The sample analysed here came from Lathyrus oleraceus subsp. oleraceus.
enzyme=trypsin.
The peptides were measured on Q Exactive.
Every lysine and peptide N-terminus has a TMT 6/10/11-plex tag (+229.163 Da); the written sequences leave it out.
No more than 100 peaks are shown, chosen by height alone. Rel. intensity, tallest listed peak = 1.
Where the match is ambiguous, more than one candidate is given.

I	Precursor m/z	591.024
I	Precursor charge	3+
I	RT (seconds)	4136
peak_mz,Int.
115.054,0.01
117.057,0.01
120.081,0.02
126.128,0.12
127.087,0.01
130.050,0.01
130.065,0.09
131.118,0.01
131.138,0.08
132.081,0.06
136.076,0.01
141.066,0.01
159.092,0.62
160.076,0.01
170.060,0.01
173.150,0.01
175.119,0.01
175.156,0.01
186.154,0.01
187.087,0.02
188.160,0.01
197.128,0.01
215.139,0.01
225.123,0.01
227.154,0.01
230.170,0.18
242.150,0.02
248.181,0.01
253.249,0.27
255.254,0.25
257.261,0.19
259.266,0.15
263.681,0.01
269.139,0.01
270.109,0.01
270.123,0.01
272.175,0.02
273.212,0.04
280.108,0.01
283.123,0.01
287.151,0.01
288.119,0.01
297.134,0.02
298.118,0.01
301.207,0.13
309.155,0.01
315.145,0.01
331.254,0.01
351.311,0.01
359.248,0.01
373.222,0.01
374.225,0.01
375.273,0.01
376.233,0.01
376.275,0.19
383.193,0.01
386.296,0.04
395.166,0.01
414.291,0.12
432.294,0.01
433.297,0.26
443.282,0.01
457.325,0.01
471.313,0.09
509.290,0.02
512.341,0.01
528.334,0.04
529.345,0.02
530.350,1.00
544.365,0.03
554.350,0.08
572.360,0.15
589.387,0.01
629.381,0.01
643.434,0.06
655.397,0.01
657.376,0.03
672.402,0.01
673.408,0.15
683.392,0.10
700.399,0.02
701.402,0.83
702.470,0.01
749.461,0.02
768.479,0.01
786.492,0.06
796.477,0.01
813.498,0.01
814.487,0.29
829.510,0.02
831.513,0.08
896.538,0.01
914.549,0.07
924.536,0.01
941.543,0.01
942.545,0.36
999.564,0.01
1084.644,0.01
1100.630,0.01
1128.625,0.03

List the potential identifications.
AIGTEIQWLPGK
Match confidence: 0.99
Other possibilities: nothing close

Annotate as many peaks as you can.
y3 530.350 | b5 701.402 | Imm-W 159.092 | b7 942.545 | b6 814.487 | y2 433.297 | y1 376.275 | tag ion 230.170 | a5 673.408 | b4 572.360 | b1 301.207 | b2 414.291 | reporter 126.128 | b5-18 683.392 | b3 471.313 | b4-18 554.350 | reporter 131.138 | a7 914.549 | a6 786.492 | y4 643.434 | a1 273.212 | a2 386.296 | b8 1128.625 | a4 544.365 | IQ internal 242.150 | y5 829.510 | a8 1100.630 | QW-28 internal 287.151 | b7-18 924.536 | y3-18 512.341 | b6-18 796.477 | GTE-18 internal 270.109 | QW internal 315.145 | y1-17 359.248 | GTE internal 288.119

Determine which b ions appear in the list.
b1, b2, b3, b4, b5, b6, b7 and b8.

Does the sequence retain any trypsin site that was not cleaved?
No missed sites.

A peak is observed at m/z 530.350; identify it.
The peak at m/z 530.350 is y3: the last 3 residues (PGK), charge 1+.